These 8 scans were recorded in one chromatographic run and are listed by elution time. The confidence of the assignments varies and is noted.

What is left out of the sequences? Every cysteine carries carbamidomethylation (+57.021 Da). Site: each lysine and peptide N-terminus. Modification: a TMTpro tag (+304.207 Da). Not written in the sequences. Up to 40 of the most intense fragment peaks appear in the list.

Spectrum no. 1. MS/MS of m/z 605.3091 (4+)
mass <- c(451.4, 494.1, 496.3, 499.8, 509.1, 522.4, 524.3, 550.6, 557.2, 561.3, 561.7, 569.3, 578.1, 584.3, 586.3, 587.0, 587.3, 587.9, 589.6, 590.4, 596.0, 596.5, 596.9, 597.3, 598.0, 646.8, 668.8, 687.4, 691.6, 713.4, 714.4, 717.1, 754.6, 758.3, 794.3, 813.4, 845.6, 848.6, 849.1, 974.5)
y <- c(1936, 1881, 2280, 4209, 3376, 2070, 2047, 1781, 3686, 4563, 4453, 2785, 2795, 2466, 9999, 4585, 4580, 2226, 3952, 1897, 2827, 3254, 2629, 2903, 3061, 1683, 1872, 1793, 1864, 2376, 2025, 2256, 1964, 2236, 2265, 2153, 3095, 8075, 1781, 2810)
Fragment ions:
- y5, 586.3
- y7 +AH, 794.3
- b2 +QQ, 561.3
- b11^2, 713.4
- b14^2 +AQA, 848.6
- y5-NH3, 569.3
- a3, 590.4
Leading candidate: QQGASRPGPQNAQAHPGCPR
P(correct): 0.90
Also possible: none
Mods: only the fixed ones; Molecular formula: C93[13C]7H161N35[15N]2O31S; Error: +0.7 ppm

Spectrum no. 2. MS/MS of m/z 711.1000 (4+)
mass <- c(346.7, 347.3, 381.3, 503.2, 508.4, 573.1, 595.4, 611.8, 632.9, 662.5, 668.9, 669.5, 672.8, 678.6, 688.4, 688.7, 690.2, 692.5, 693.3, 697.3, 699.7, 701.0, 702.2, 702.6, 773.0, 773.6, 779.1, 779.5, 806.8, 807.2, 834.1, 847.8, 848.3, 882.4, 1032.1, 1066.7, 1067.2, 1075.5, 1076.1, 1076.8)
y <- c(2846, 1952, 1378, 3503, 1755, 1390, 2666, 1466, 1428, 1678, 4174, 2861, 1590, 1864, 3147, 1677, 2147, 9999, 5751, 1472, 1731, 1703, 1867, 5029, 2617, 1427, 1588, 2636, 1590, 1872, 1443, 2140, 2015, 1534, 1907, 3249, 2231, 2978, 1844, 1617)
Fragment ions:
- y2 +GK, 508.4
- y3 +S, 595.4
- y4 +P, 692.5
- y5 +S, 779.5
- b4, 662.5
- b9^2, 611.8
- b10^2 +N, 668.9
- b14^2, 882.4
- b17^2 +QGN, 1032.1
- b17^3, 688.4
- b18^2 +S, 1075.5
- b18-H2O^2, 1066.7
- y4 isotope, 693.3
Leading candidate: GGQDHHGTQNPSQDQGNSPSGK
P(correct): 0.90
Also possible: none
Mods: only the fixed ones; Molecular formula: C103[13C]14H183N35[15N]4O43; Error: +0.9 ppm

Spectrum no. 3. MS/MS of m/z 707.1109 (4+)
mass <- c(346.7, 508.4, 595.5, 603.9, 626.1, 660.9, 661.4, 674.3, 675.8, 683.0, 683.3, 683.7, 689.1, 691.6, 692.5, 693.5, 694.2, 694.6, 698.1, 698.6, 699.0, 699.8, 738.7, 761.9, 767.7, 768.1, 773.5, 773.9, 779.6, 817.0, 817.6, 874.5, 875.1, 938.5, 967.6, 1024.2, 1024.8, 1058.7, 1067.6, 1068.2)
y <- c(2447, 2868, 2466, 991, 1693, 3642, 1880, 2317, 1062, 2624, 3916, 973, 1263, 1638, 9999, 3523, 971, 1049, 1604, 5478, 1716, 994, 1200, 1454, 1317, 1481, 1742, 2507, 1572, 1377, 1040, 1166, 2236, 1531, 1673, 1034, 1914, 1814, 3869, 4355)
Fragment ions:
- y2 +GK, 508.4
- y3 +S, 595.5
- y4 +P, 692.5
- y5 +S, 779.6
- b9^2, 603.9
- b10^2 +N, 660.9
- b13^2 +PSQ, 817.0
- b15^2 +DQ, 938.5
- b17^2 +GN, 1024.2
- b17^3, 683.3
- b18^2 +S, 1067.6
- b18-H2O^2, 1058.7
- y14^2 or b14^2, 874.5
- y4 isotope, 693.5
Leading candidate: GGQVHHGTQNPSQDQGNSPSGK
P(correct): 0.90
Also possible: none
Mods: only the fixed ones; Molecular formula: C104[13C]14H187N35[15N]4O41; Error: +1.7 ppm

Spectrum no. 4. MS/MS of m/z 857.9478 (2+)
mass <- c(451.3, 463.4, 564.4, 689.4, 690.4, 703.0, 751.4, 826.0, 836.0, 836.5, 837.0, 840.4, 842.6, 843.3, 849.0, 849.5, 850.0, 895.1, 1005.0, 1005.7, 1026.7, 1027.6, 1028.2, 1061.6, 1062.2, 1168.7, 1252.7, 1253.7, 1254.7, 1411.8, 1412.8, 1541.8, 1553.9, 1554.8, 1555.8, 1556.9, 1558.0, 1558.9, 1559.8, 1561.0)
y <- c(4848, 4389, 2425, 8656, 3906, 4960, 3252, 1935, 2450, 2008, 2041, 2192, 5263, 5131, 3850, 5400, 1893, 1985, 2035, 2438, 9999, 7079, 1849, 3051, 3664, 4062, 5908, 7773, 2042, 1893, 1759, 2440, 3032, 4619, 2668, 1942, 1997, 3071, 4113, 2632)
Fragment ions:
- y10, 1026.7
- y12 +PE, 1252.7
- b2 +GT, 463.4
- b4 +PE, 689.4
- b12, 1411.8
- precursor-H2O^2, 849.0
- b4 isotope, 690.4
- y10 isotope, 1027.6
- b12 isotope, 1412.8
Leading candidate: GTPEPGPLSAAEER
P(correct): 0.90
Also possible: none
Mods: only the fixed ones; Molecular formula: C67[13C]7H120N18[15N]2O26; Error: -2.8 ppm

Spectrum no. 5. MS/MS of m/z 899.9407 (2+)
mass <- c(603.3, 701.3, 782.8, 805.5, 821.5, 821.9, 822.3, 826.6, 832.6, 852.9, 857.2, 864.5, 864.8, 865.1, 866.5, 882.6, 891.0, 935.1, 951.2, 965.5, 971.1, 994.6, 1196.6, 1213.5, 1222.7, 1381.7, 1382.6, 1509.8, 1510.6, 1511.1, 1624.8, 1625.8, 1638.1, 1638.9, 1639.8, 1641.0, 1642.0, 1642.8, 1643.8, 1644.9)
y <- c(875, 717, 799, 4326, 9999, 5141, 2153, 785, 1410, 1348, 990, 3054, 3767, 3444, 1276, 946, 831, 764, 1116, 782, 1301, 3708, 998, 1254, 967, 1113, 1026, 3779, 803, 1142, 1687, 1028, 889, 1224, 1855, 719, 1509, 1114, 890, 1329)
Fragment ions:
- y7, 805.5
- y10 +EFD, 1196.6
- y12 +GQ, 1381.7
- b3 +LGQ, 603.3
- b6 +EFD, 994.6
- b8 +EV, 1222.7
- b11 +TAD, 1509.8
- b12 +D, 1624.8
- precursor-H2O^2, 891.0
- y12 isotope, 1382.6
- b12 isotope, 1625.8
Leading candidate: LGQEFDEVTADDR
P(correct): 0.99
Also possible: none
Mods: only the fixed ones; Molecular formula: C70[13C]7H120N18[15N]2O29; Error: -2.1 ppm

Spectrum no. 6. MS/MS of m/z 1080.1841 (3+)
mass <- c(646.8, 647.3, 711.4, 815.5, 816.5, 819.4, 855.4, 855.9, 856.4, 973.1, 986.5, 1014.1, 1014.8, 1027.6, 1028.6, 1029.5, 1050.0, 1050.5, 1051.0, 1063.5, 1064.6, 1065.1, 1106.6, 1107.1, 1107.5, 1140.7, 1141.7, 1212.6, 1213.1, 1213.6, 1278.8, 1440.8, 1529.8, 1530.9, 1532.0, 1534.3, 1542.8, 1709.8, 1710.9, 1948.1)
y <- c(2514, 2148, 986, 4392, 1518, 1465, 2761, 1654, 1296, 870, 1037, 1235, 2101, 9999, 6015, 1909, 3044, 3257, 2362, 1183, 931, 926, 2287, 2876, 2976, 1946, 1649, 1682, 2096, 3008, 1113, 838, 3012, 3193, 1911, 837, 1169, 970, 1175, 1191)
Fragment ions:
- y8, 815.5
- y10 +PD, 1027.6
- y11 +L, 1140.7
- y14 +PYE, 1529.8
- b4, 819.4
- b8^2, 646.8
- b9^2 +E, 711.4
- b11 +CQ, 1709.8
- b11^2, 855.4
- b14^2 +PYE, 1050.0
- b15^2 +L, 1106.6
- b17^2 +PD, 1212.6
- b6-NH3, 1063.5
- y8 isotope, 816.5
- y10 isotope, 1028.6
- b6-NH3 isotope, 1064.6
- y11 isotope, 1141.7
- y14 isotope, 1530.9
- b11 isotope, 1710.9
Leading candidate: RENDFNPDECQPYELPDGSVVINAR
P(correct): 0.90
Also possible: none
Mods: only the fixed ones; Molecular formula: C132[13C]7H213N37[15N]2O48S; Error: -0.5 ppm

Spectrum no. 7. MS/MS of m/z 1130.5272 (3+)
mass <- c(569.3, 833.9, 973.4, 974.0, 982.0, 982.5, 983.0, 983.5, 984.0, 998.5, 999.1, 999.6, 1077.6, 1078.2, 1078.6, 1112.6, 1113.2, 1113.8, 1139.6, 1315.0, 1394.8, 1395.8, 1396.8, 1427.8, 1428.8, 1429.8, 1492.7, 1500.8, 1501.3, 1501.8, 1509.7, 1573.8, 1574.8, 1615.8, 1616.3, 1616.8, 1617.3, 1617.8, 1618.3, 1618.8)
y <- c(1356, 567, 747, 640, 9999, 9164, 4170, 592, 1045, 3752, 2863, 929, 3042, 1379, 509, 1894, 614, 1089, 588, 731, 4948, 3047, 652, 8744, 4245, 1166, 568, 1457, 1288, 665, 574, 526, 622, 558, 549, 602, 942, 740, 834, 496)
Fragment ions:
- y11, 1394.8
- y12 +D, 1509.7
- y16^2, 982.0
- y19^2 +LSD, 1139.6
- b7, 1112.6
- b10 +LSD, 1427.8
- b15^2, 998.5
- b20^2, 1315.0
- b23^2 +CPD, 1500.8
- y12-NH3, 1492.7
- y11 isotope, 1395.8
- b10 isotope, 1428.8
Leading candidate: ESTVFEDLSDPAERDNYELLCPDNTR
P(correct): 0.60
Also possible: none

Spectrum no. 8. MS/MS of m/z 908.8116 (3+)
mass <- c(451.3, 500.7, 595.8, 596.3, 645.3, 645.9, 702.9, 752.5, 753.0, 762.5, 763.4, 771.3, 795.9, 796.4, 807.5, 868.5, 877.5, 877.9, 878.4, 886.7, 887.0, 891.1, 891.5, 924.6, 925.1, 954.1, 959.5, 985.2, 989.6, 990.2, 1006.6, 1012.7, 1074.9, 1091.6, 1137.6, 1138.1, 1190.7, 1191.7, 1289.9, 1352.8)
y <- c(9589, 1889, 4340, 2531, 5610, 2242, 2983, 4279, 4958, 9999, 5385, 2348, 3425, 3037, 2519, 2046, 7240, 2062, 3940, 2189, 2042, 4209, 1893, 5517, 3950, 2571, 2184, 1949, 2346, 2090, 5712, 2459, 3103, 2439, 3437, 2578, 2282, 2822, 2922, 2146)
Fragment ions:
- y1 +K, 451.3
- y4 +PDV, 762.5
- y5 +D, 877.5
- y6 +E, 1006.6
- b7, 1091.6
- b8 +V, 1190.7
- b9 +V, 1289.9
- b9^2, 645.3
- b10^2 +D, 702.9
- b11^2 +V, 752.5
- b12^2 +S, 795.9
- b14^2 +QE, 924.6
- b18^2, 1137.6
- y6-NH3, 989.6
- y4 isotope, 763.4
Leading candidate: TPEVTCVVVDVSQEDPDVK
P(correct): 0.90
Also possible: none
Mods: only the fixed ones; Molecular formula: C105[13C]14H196N24[15N]4O41S; Error: -2.0 ppm

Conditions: Material from Macaca mulatta was analysed. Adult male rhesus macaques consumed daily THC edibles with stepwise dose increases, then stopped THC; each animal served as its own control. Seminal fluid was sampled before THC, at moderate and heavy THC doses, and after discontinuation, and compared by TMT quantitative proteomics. Sample conditions: run type: fraction series; material: seminal fluid; mixed conditions: pre-THC, moderate THC, heavy THC and post-discontinuation samples plus pooled reference. The proteins were cleaved with trypsin. Run on Orbitrap Fusion. Low-resolution MS/MS; allow 0.5 m/z on fragment masses.